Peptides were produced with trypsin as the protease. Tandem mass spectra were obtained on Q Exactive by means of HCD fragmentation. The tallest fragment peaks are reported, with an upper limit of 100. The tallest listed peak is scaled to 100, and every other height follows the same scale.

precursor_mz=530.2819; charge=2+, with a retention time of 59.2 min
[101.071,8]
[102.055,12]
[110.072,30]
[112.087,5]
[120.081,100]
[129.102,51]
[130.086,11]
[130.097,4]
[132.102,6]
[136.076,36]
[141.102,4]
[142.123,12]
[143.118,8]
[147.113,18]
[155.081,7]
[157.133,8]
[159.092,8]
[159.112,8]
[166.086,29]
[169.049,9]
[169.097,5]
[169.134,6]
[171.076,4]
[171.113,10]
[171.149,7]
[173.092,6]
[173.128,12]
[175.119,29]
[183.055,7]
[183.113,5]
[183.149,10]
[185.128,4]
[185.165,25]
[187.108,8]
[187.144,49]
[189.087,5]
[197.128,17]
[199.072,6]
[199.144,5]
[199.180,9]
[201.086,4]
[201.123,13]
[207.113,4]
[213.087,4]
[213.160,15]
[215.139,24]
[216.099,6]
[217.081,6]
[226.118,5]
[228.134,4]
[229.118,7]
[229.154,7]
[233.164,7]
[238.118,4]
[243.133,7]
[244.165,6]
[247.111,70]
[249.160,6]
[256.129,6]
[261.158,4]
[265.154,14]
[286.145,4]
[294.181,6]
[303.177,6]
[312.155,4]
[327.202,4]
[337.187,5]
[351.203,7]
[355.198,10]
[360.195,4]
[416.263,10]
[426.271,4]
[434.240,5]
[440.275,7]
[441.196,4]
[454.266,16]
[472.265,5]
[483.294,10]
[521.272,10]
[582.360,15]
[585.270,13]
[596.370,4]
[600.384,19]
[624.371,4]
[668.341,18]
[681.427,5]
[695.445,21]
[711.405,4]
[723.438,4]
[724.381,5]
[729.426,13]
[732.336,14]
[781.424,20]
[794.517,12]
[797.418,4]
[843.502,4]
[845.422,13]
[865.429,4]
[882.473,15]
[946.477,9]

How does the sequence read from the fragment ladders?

Precursor m/z 530.2819, charge 2+, neutral mass 1058.549 Da.

The y ladder begins at 19.018 (water plus a proton) and is read from the C-terminus:
y1 147.113: +128.095 = K
y2 294.181: +147.068 = F
y3 351.203: +57.022 = G
y5 585.270: +234.067 = a gap, perhaps C + M, or M(+15.99) + S
y6 732.336: +147.066 = F
y7 845.422: +113.086 = L/I
y8 946.477: +101.055 = T
Final y -> MH+: 113.08 = L/I

Reading, N- to C-terminus: LTLF{234.067}GFK (unresolved stretches are given as masses). L stands for leucine or isoleucine, which have the same mass.

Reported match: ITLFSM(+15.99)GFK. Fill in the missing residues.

Gap 234.067 -> SM(+15.99) (234.067)
Calculated mass 1058.547 Da; observed 1058.549 Da.

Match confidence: confident, 99%
Fragment matches: 147.113 [y1 +K], 294.181 [y2 +F], 351.203 [y3 +G], 585.270 [y5 +SM(+15.99)], 732.336 [y6 +F], 845.422 [y7 +L], 946.477 [y8 +T], 215.139 [b2 +IT], 129.102 [y1-18], 130.086 [y1-17], 434.240 [y4-64], 668.341 [y6-64], 781.424 [y7-64], 882.473 [y8-64], 197.128 [b2-18], 187.144 [a2], 521.272 [precursor-18^2], 120.081 [imm(F)]